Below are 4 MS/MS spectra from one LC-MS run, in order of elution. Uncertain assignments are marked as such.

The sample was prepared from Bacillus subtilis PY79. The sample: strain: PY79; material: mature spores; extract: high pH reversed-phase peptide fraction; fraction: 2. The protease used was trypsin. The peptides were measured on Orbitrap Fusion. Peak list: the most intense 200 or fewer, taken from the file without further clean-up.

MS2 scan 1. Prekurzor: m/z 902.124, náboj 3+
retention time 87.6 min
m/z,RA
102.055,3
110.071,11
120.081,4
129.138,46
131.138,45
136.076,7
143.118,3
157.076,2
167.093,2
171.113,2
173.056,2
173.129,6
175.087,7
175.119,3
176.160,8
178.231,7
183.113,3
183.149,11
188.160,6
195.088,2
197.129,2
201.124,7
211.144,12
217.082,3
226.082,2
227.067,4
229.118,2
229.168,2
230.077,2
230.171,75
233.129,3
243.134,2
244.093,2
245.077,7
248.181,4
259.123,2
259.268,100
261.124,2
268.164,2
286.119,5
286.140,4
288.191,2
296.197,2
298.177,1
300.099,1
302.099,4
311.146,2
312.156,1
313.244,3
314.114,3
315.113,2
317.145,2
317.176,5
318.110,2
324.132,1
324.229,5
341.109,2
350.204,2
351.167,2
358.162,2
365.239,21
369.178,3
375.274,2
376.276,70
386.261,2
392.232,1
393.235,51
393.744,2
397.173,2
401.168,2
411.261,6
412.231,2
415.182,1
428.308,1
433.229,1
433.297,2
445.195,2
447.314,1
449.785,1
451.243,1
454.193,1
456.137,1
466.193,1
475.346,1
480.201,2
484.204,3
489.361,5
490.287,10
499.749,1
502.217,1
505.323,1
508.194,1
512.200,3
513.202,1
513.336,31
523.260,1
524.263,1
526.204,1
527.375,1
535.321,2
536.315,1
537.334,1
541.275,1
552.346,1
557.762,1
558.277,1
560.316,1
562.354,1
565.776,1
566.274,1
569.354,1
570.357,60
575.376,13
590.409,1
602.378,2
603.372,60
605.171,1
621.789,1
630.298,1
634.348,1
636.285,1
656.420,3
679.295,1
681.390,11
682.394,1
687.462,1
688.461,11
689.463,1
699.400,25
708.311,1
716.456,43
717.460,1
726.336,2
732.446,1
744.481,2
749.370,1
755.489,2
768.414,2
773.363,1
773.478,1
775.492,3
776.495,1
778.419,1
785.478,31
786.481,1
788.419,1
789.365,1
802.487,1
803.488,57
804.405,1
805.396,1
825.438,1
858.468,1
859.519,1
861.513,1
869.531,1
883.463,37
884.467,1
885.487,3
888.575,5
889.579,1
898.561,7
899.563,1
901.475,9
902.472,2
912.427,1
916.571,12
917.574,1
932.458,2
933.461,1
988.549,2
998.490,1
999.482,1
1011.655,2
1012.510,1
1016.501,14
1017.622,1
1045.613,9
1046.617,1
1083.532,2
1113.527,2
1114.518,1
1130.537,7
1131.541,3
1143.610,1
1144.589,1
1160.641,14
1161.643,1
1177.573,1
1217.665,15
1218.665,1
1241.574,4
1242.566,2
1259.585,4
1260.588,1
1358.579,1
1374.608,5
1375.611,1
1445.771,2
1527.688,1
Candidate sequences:
1) [+229.1629]-YPIISIEDGLDENDW[+15.9949]EGHK[+229.1629], tentative
Fragment annotation:
- immonium E, 102.06
- immonium H, 110.07
- tag reporter, 129.14
- tag reporter, 131.14
- immonium Y, 136.08
- internal GL-CO, 143.12
- internal GH-CO, 167.09
- internal GL, 171.11
- internal DG, 173.06
- internal IS-CO, 173.13
- internal IS-H2O, 183.11
- internal PI-CO, 183.15
- internal GH, 195.09
- internal IS, 201.12
- internal PI, 211.14
- internal ED-CO, 217.08
- internal EN-H2O, 226.08
- internal ED-H2O, 227.07
- internal LD, 229.12
- internal ND, 230.08
- intact tag, 230.17
- internal IE, 243.13
- internal EN, 244.09
- internal ED, 245.08
- internal DGL, 286.14
- internal EDG, 302.10
- internal DW[+15.9949], 318.11
- internal EGH, 324.13
- internal PII, 324.23
- y(4)²⁺, 350.20
- internal IED, 358.16
- a(1), 365.24
- y(1), 376.28
- b(1), 393.24
- internal DGLD, 401.17
- internal PIIS, 411.26
- internal IEDG, 415.18
- internal SIED, 445.20
- y(5)²⁺, 451.24
- b(2), 490.29
- y(6)-H2O²⁺, 499.75
- y(2), 513.34
- internal W[+15.9949]EGH, 526.20
- y(3)-H2O, 552.35
- y(7)²⁺, 565.78
- y(3), 570.36
- a(3), 575.38
- b(3), 603.37
- y(8)-NH3²⁺, 621.79
- y(8)²⁺, 630.30
- y(9)-NH3²⁺, 679.30
- y(4)-H2O, 681.39
- y(4)-H2O isotope, 682.39
- a(4), 688.46
- a(4) isotope, 689.46
- y(4), 699.40
- b(4), 716.46
- b(4) isotope, 717.46
- a(5), 775.49
- a(5) isotope, 776.50
- b(5)-H2O, 785.48
- b(5)-H2O isotope, 786.48
- b(5), 803.49
- y(5)-H2O, 883.46
- y(5)-H2O isotope, 884.47
- a(6), 888.58
- a(6) isotope, 889.58
- b(6)-H2O, 898.56
- b(6)-H2O isotope, 899.56
- b(6), 916.57
- b(6) isotope, 917.57
- y(6)-H2O, 998.49
- y(6)-NH3, 999.48
- y(6), 1016.50
- a(7), 1017.62
- b(7), 1045.61
- b(7) isotope, 1046.62
- y(7)-NH3, 1113.53
- y(7), 1130.54
- y(7) isotope, 1131.54
- b(8), 1160.64
- b(8) isotope, 1161.64
- b(9), 1217.67
- b(9) isotope, 1218.67
- y(8)-H2O, 1241.57
- y(8)-H2O isotope, 1242.57
- y(8), 1259.59
- y(8) isotope, 1260.59
- y(9), 1374.61
- y(9) isotope, 1375.61
- b(11), 1445.77
- y(11)-NH3, 1527.69

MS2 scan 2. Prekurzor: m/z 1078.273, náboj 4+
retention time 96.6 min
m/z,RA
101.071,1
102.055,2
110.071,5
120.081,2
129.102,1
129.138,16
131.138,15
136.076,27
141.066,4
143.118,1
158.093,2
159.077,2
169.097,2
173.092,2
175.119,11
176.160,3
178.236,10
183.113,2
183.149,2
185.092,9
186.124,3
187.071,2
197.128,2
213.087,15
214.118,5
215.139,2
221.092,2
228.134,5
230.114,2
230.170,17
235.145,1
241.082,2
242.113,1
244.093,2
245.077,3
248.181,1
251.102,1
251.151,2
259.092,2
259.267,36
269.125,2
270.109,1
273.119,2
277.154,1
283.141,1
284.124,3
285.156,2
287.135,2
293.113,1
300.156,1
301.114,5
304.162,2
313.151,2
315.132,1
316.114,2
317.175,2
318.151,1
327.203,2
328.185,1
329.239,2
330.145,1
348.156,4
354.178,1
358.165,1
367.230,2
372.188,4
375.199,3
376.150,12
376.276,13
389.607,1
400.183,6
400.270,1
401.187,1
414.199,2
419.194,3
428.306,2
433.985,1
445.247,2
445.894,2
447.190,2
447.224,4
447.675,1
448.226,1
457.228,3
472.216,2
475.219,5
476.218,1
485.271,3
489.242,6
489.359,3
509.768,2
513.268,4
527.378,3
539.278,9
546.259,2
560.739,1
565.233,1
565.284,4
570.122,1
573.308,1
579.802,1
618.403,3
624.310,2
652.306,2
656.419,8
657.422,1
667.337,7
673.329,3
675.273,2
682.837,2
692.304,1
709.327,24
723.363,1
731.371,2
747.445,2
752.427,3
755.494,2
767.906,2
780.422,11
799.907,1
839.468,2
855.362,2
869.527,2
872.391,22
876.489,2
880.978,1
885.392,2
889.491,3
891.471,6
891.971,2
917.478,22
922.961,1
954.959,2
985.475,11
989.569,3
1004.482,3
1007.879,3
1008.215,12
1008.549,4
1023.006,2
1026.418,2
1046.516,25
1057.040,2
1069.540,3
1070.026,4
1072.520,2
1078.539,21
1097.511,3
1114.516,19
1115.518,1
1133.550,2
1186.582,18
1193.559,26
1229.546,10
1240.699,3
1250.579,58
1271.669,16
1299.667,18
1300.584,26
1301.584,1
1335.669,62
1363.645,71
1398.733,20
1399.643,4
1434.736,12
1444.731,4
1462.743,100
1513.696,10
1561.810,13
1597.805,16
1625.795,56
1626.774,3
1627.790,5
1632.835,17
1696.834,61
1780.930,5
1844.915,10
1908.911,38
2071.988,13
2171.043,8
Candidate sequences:
1) [+229.1629]-HGDQIHEM[+15.9949]GIVYAPDYVIN[+0.9840]AGGVINVADELYGYNAER isolated at M+1, tentative
2) [+229.1629]-HGDQIHEM[+15.9949]GIVYAPDYVINAGGVINVADELYGYNAER isolated at M+2, tentative
Source protein: Leucine dehydrogenase (yqiT, P54531)
Taxon: Bacillus subtilis
Fragment annotation, assuming the first:
- immonium Q, 101.07
- immonium E, 102.06
- immonium H, 110.07
- tag reporter, 129.14
- tag reporter, 131.14
- immonium Y, 136.08
- y(1)-NH3, 158.09
- internal N[+0.9840]A-CO, 159.08
- internal AP, 169.10
- y(1), 175.12
- internal PD-CO, 185.09
- internal NV-CO, 186.12
- internal N[+0.9840]A, 187.07
- internal PD, 213.09
- internal NV, 214.12
- internal YG, 221.09
- internal IN, 228.13
- intact tag, 230.17
- internal DQ, 244.09
- internal DE, 245.08
- internal IH, 251.15
- internal LY, 277.15
- internal APD, 284.12
- internal NVA, 285.16
- y(2)-NH3, 287.14
- internal IN[+0.9840]A, 300.16
- internal GDQ, 301.11
- y(2), 304.16
- internal NAE, 315.13
- internal ADE, 316.11
- internal M[+15.9949]GI, 318.15
- internal VIN, 327.20
- internal VIN[+0.9840], 328.19
- b(1), 367.23
- y(3), 375.20
- internal PDY, 376.15
- internal NVAD, 400.18
- internal NVAD isotope, 401.19
- internal GDQI, 414.20
- internal EM[+15.9949]GI, 447.19
- y(4)-NH3, 472.22
- internal PDYV, 475.22
- y(4), 489.24
- b(3), 539.28
- y(5), 652.31
- b(4), 667.34
- b(10)-H2O²⁺, 673.33
- y(6)-NH3, 692.30
- y(6), 709.33
- b(11)-NH3²⁺, 723.36
- a(5), 752.43
- b(5), 780.42
- y(7)-NH3, 855.36
- y(7), 872.39
- a(6), 889.49
- b(6), 917.48
- b(15)²⁺, 954.96
- y(8), 985.48
- y(19)-H2O²⁺, 1004.48
- b(7), 1046.52
- y(20)²⁺, 1070.03
- y(9), 1114.52
- y(9) isotope, 1115.52
- b(9)-CH4SO, 1186.58
- b(8), 1193.56
- y(10), 1229.55
- b(9), 1250.58
- b(10)-CH4SO, 1299.67
- y(11), 1300.58
- y(11) isotope, 1301.58
- b(11)-CH4SO, 1398.73
- y(12), 1399.64
- a(11), 1434.74
- b(11)-H2O, 1444.73
- b(11), 1462.74
- y(13), 1513.70
- a(12), 1597.81
- b(12), 1625.80
- y(14), 1626.77
- y(14) isotope, 1627.79
- b(13)-CH4SO, 1632.84
- b(13), 1696.83
- b(15)-CH4SO, 1844.92
- b(15), 1908.91
- b(16), 2071.99
- b(17), 2171.04

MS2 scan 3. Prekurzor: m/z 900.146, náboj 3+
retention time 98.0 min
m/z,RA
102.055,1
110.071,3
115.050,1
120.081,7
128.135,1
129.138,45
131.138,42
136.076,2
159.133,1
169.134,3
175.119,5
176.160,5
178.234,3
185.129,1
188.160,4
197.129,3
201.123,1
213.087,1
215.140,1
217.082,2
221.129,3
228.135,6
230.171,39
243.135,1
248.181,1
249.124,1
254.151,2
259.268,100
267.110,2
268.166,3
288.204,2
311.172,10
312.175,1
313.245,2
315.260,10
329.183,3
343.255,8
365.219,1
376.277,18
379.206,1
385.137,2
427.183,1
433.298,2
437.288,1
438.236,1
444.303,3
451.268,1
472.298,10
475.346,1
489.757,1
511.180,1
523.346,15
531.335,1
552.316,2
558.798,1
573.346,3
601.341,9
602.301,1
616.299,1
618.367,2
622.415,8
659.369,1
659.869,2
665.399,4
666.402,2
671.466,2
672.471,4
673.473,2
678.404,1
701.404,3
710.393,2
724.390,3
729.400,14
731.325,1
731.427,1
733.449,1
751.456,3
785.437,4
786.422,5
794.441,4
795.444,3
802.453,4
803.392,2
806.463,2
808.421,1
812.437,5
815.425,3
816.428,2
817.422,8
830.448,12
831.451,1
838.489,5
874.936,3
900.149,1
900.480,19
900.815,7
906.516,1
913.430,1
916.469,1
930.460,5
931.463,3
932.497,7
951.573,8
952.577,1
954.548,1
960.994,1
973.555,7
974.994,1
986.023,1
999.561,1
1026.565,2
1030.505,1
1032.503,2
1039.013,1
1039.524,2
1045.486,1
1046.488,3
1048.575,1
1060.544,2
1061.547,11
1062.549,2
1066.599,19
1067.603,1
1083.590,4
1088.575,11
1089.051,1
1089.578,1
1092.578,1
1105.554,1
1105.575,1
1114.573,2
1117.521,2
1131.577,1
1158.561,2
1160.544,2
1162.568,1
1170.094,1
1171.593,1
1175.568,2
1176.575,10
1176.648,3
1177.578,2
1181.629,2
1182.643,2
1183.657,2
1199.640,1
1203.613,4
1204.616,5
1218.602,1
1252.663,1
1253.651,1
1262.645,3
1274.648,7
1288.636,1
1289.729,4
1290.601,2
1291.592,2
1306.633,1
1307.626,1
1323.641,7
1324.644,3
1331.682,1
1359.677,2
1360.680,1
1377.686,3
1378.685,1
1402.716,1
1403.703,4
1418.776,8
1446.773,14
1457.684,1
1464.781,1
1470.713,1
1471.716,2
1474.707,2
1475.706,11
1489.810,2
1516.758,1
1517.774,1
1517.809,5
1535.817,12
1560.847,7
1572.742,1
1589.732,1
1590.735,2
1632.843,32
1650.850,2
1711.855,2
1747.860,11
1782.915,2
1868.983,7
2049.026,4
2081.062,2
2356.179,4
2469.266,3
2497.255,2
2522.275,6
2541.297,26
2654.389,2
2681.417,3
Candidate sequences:
1) [+229.1629]-IEEQTPVGVLEADDLSEVFK[+229.1629] with a sodium ion in place of a proton (+21.982 Da) (unlocalised), fairly confident
Source protein: Spore coat protein B (cotB, P07789)
Taxon: Bacillus subtilis
Fragment annotation:
- immonium E, 102.06
- immonium F, 120.08
- tag reporter, 128.14
- tag reporter, 129.14
- tag reporter, 131.14
- intact tag, 230.17
- internal PVG, 254.15
- a(1), 315.26
- b(1), 343.26
- y(1), 376.28
- a(2), 444.30
- b(2), 472.30
- y(2), 523.35
- a(3), 573.35
- b(3), 601.34
- y(3), 622.42
- a(4), 701.40
- b(4), 729.40
- y(4)-H2O, 733.45
- y(4), 751.46
- a(5), 802.45
- y(12)²⁺, 808.42
- b(5)-H2O, 812.44
- b(5), 830.45
- b(5) isotope, 831.45
- y(5), 838.49
- parent³⁺, 900.15
- y(6), 951.57
- y(6) isotope, 952.58
- b(7), 1026.57
- y(7), 1066.60
- y(7) isotope, 1067.60
- b(8), 1083.59
- y(18)-NH3²⁺, 1105.55
- y(8), 1181.63
- y(9), 1252.66
- a(11), 1418.78
- b(11), 1446.77
- a(12), 1489.81
- b(12), 1517.81
- b(13), 1632.84
- b(14), 1747.86
- y(15), 1868.98
- y(17)-NH3, 2081.06
- y(19), 2356.18

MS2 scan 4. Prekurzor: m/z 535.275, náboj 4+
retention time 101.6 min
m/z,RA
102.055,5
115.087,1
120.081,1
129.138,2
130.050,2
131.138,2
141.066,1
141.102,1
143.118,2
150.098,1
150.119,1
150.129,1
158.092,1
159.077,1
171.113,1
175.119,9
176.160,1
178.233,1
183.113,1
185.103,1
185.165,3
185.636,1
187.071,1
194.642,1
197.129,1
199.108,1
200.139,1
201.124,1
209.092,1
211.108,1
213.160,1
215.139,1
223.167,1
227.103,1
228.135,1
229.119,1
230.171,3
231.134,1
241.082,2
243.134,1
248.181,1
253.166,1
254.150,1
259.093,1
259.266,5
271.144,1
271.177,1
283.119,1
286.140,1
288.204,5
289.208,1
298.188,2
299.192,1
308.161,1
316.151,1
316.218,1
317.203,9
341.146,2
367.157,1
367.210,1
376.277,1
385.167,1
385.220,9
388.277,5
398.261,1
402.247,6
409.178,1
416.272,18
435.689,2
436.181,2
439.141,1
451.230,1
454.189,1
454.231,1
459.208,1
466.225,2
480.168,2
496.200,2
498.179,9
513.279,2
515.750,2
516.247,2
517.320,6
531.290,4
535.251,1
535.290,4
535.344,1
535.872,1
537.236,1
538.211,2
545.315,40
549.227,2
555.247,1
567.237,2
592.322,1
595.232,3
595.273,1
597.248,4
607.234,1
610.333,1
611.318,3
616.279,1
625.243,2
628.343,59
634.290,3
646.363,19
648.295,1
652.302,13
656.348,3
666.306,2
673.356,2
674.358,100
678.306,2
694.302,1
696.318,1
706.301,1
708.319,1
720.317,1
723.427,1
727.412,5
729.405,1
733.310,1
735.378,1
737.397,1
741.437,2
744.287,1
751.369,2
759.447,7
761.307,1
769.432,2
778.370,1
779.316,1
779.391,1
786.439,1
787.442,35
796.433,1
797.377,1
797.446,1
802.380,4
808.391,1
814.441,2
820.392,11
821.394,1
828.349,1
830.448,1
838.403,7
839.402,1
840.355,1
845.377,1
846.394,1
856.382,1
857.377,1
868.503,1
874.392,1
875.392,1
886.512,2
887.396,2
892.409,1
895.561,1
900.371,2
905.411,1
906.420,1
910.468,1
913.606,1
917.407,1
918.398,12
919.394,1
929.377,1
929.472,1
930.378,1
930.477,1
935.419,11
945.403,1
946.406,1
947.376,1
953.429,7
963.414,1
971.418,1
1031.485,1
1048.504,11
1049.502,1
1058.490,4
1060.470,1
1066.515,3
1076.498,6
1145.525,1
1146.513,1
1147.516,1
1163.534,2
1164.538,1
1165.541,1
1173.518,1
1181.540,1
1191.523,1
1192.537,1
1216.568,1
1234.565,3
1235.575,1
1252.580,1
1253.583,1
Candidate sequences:
1) [+229.1629]-SVEELVADLDSVPENIR + an aluminium ion in place of three protons (+23.958 Da) (site open), fairly confident
Source protein: Superoxide dismutase [Mn] (sodA, P54375)
Taxon: Bacillus subtilis
Fragment annotation:
- immonium E, 102.06
- tag reporter, 129.14
- tag reporter, 131.14
- internal VA-CO, 143.12
- y(1)-NH3, 158.09
- internal AD-CO, 159.08
- internal VA, 171.11
- y(1), 175.12
- internal LV-CO, 185.17
- internal AD, 187.07
- internal VP, 197.13
- internal PE-CO, 199.11
- internal NI-CO, 200.14
- internal VE-CO, 201.12
- internal PE-H2O, 209.09
- internal VE-H2O, 211.11
- internal LV, 213.16
- internal EL-CO, 215.14
- internal PE, 227.10
- internal NI, 228.14
- internal VE, 229.12
- intact tag, 230.17
- internal EE-H2O, 241.08
- internal EL, 243.13
- internal EE, 259.09
- y(2)-NH3, 271.18
- internal VAD, 286.14
- y(2), 288.20
- y(2) isotope, 289.21
- b(1), 317.20
- internal PEN, 341.15
- y(3)-NH3, 385.22
- a(2), 388.28
- b(2)-H2O, 398.26
- y(3), 402.25
- b(2), 416.27
- internal ADLD[+23.9581], 439.14
- internal PENI, 454.23
- y(4)-H2O, 513.28
- a(3), 517.32
- y(4), 531.29
- b(3), 545.32
- y(5)-H2O, 610.33
- y(5)-NH3, 611.32
- y(5), 628.34
- a(4), 646.36
- b(4)-H2O, 656.35
- b(4), 674.36
- y(6), 727.41
- a(5), 759.45
- b(5)-H2O, 769.43
- b(5), 787.44
- y(7)-H2O, 796.43
- y(7), 814.44
- b(6)-H2O, 868.50
- b(6), 886.51
- y(8)-H2O, 935.42
- y(8), 953.43
- y(9)-H2O, 1048.50
- y(9)-H2O isotope, 1049.50
- y(9), 1066.52
- y(10)-H2O, 1163.53
- y(10)-H2O isotope, 1164.54
- y(10)-H2O 2nd isotope, 1165.54
- y(10), 1181.54
- y(11)-H2O, 1234.57
- y(11)-H2O isotope, 1235.58
- y(11), 1252.58
- y(11) isotope, 1253.58